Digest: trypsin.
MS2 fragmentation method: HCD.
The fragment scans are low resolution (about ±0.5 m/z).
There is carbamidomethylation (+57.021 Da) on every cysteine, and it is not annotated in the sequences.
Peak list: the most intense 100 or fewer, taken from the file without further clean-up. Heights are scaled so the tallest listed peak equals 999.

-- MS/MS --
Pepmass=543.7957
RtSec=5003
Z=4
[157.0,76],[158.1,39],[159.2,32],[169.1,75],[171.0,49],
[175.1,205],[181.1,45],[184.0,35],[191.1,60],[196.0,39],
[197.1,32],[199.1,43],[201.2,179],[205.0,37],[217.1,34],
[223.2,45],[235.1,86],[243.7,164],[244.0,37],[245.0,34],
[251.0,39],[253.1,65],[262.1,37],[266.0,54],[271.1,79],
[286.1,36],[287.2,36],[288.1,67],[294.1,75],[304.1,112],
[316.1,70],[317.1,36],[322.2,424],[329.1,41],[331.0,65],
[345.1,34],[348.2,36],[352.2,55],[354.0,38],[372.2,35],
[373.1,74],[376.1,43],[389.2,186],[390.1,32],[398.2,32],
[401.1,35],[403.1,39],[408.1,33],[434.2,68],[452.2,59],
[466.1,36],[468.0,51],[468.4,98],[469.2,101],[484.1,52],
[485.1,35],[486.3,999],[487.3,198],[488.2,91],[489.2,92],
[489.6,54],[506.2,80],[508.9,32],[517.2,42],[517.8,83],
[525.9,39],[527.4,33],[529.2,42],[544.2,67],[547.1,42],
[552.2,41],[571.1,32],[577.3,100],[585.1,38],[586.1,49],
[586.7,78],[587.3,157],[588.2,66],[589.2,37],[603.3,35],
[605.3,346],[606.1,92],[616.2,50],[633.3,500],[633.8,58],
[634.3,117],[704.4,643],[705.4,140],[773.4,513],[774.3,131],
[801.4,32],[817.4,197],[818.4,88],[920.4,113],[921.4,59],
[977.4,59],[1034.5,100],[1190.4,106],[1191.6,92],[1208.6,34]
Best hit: ALHPSVPAFGGSSFLAFPTLR, very high
Molecular formula: C103H154N26O26; Precursor mass error: +0.4 ppm; Intensity explained: 63%; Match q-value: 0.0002; Observed mass: 2171.154 Da
Ions assigned: [(175.1, "y1"), (288.1, "y2"), (389.2, "y3"), (486.3, "y4"), (243.7, "y4²⁺"), (633.3, "y5"), (704.4, "y6"), (817.4, "y7"), (322.2, "b3"), (506.2, "b5"), (605.3, "b6"), (773.4, "b8"), (920.4, "b9"), (977.4, "b10"), (489.2, "b10²⁺"), (1034.5, "b11"), (517.8, "b11²⁺"), (1208.6, "b13"), (372.2, "y3-NH3"), (469.2, "y4-NH3"), (304.1, "b3-H2O"), (587.3, "b6-H2O"), (294.1, "a3"), (577.3, "a6"), (390.1, "y3 M+1"), (487.3, "y4 M+1"), (588.2, "b6-H2O M+1"), (606.1, "b6 M+1"), (705.4, "y6 M+1"), (774.3, "b8 M+1"), (818.4, "y7 M+1"), (921.4, "b9 M+1")]